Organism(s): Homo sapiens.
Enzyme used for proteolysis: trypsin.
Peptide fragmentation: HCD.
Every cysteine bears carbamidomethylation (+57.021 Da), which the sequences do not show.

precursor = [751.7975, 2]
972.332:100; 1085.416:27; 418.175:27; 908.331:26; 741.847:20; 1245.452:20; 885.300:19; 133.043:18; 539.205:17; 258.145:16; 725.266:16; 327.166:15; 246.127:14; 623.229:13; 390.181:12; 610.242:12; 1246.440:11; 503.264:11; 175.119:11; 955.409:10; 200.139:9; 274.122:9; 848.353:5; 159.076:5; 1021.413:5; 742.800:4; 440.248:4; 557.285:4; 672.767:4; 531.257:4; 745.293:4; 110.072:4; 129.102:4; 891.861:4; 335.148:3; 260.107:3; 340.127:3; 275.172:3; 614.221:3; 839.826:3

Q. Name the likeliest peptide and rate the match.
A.
1. TGVCISCDAGM(ox)CR (confidence 0.99)

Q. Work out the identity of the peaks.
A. 133.043 (imm. C(cam)) | 159.076 (b2) | 175.119 (y1) | 246.127 (internal CI-CO) | 258.145 (b3) | 260.107 (internal VC) | 274.122 (internal CI) | 335.148 (y2) | 390.181 (a4) | 418.175 (b4) | 503.264 (a5) | 531.257 (b5) | 539.205 (y4) | 610.242 (y5) | 614.221 (y10-H2O²⁺) | 623.229 (y10²⁺) | 672.767 (y11²⁺) | 725.266 (y6) | 742.800 (precursor-H2O²⁺) | 885.300 (y7) | 908.331 (y8-CH4SO) | 972.332 (y8) | 1021.413 (b10) | 1085.416 (y9) | 1245.452 (y10)

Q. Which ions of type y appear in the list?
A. y1, y2, y4, y5, y6, y7, y8, y9, y10 and y11.

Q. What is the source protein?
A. PHD finger protein 14 (PHF14, O94880), residues 452 to 464.

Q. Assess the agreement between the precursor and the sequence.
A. Calc. m/z 751.7964, error +1.5 ppm.